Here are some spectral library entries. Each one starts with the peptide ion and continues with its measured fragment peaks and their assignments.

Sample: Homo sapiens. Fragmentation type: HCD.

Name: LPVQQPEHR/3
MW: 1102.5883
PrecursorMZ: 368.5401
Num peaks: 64
110.073 152 imm H
129.068 47
129.104 62
136.077 318
146.094 76
167.057 143
169.135 621 int. PV-CO
175.121 331 y1
183.101 62
183.151 95 a2
192.946 76
193.085 45
197.130 232 int. PV
199.059 316
211.110 57
211.146 72 b2
228.136 150 int. VQ
235.146 78
239.116 71
239.164 108
240.099 103
250.990 290
257.127 101 int. QQ
269.643 236 y4(2+)
295.014 54
299.065 202
312.181 562 y2
324.666 44 y5-H2O(2+)
325.166 235
325.193 132
326.191 62
327.081 241
330.845 578 y8(3+)
342.217 129
356.196 51 int. VQQ
380.184 227
388.697 198 y6-H2O(2+)
389.191 318 y6-NH3(2+)
397.702 81 y6(2+)
420.220 62
423.215 107 y3-H2O
437.734 50
438.723 68 y7-NH3(2+)
441.226 120 y3
447.238 148 y7(2+)
453.251 157 int. PVQQ
455.302 70
482.289 79
487.253 64 y8-NH3(2+)
494.278 124
495.764 367 y8(2+)
503.297 55
520.268 49 y4-H2O
521.257 49 y4-NH3
538.278 999 y4
566.337 49 b5
649.314 163 y5-NH3
666.338 328 y5
709.305 46
760.349 53
776.395 50 y6-H2O
777.374 180 y6-NH3
794.397 519 y6
893.471 125 y7
Reliability: very high, 99%